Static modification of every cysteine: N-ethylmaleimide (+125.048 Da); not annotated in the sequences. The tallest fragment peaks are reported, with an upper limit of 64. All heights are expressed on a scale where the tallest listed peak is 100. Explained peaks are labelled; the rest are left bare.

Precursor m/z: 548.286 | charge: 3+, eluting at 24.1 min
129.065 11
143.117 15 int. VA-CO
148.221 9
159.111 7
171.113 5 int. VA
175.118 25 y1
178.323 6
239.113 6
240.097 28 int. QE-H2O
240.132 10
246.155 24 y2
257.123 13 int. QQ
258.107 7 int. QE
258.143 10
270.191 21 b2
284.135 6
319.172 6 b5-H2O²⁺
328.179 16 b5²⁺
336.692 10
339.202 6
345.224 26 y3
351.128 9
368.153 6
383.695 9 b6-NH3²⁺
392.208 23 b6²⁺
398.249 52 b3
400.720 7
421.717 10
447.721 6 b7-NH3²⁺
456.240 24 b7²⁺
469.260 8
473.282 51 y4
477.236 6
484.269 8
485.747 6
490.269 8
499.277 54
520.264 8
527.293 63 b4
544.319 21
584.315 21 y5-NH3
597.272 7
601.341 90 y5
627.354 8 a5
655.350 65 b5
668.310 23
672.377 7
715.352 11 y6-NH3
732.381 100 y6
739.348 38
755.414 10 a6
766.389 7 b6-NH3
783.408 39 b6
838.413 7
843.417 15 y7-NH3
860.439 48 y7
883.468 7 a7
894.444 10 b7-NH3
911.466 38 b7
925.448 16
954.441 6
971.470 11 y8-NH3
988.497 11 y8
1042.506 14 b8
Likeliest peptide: RLQEQQQMQQVAR (99%)
Intensity explained: 73%
Backbone bonds with an ion: 11 of 12
From protein: Uncharacterized protein (FGENESH: predicted gene_14.57, A0A0K3CTU0)
Residues: 412-424
Organism: Rhodotorula toruloides
Neutral mass: 1641.836 Da
Residues whose order the peaks leave open: R1-L2

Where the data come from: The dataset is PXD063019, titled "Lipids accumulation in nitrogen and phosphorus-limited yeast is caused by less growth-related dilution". Organisms in this study: Yarrowia lipolytica and Rhodotorula toruloides. Conditions of this sample: strain: IFO0880; material: cells; method: label-free data-dependent acquisition, Orbitrap Fusion Lumos. Protease used: trypsin. For these spectra the fragmentation method was HCD.